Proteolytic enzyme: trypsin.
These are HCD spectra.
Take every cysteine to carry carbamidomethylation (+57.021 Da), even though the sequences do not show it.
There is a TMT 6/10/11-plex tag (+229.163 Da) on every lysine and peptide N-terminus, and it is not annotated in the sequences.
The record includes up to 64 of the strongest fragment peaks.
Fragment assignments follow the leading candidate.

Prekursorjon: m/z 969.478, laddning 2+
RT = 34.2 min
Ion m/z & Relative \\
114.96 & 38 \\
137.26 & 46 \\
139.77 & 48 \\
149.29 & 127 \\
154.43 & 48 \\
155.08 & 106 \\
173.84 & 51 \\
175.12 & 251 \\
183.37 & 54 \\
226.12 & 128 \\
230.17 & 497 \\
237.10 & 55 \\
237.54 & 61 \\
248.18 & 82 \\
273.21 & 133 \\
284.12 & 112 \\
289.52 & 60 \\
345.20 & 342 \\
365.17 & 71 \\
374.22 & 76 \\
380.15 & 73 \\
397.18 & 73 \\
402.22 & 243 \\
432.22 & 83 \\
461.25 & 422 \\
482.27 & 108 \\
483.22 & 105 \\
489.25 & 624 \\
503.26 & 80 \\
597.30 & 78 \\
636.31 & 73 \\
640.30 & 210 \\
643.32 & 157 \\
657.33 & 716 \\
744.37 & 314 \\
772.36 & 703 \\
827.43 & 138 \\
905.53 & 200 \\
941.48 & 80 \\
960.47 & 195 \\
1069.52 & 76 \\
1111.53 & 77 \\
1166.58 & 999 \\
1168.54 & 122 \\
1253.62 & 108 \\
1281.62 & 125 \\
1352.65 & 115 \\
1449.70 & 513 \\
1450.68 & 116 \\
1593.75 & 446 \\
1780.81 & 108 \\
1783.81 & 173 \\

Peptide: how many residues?
19 amino acid residues.

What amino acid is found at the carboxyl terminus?
R, that is, arginine.

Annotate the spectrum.
175.12 → y1
432.22 → y4
503.26 → y5
657.33 → y7
827.43 → y9
941.48 → y10
1069.52 → y12
1166.58 → y13
1352.65 → y15
1449.70 → y16
1593.75 → y18
345.20 → b1
402.22 → b2
489.25 → b3
643.32 → b5
772.36 → b6
1111.53 → b10
1168.54 → b11
1281.62 → b12
640.30 → y7-NH3
374.22 → a2
461.25 → a3
744.37 → a6
1253.62 → a12
960.47 → p-H2O 2+
155.08 → int. PG
226.12 → int. PGA
284.12 → int. PGE
397.18 → int. PGANG
483.22 → int. PGAAGE
230.17 → tag ion

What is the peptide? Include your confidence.
DGSPGEPGANGLPGAAGER, near certain